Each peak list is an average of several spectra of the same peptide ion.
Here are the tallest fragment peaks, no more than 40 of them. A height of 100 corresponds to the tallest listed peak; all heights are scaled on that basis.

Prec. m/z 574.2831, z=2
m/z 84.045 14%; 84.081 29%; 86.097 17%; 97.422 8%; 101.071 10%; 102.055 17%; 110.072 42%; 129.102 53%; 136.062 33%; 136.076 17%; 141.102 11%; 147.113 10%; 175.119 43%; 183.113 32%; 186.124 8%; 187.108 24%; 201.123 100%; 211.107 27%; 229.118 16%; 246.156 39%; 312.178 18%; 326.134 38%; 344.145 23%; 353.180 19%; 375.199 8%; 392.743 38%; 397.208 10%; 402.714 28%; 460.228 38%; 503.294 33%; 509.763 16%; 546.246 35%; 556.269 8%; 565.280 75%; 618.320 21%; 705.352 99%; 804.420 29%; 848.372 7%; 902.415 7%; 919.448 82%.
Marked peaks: 175.12 (y1 +R); 246.16 (y2 +A); 375.20 (y3 +E); 503.29 (y4 +K); 618.32 (y5 +D); 705.35 (y6 +S); 353.18 (y6^2); 804.42 (y7 +V); 402.71 (y7^2); 919.45 (y8 +D); 460.23 (y8^2); 509.76 (y9^2 +V); 229.12 (b2 +EV); 344.15 (b3 +D); 902.42 (b8); 211.11 (b2-18); 326.13 (b3-18); 102.06 (a1); 201.12 (a2); 565.28 (parent-18^2); 187.11 (int VS); 84.05 (Imm-E-18); 84.08 (Imm-K-17)
Matches:
#1 EVDVSDKEAR [high]
Modifications: none
Monoisotopic mass: 1146.5517 Da
Matched intensity: 70%
Protein: tRNA 5-methylaminomethyl-2-thiouridine biosynthesis bifunctional protein MnmC (mnmC, P77182)
Stretches of unproven order: none

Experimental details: The analysed material came from Escherichia coli. The fragmentation method was HCD.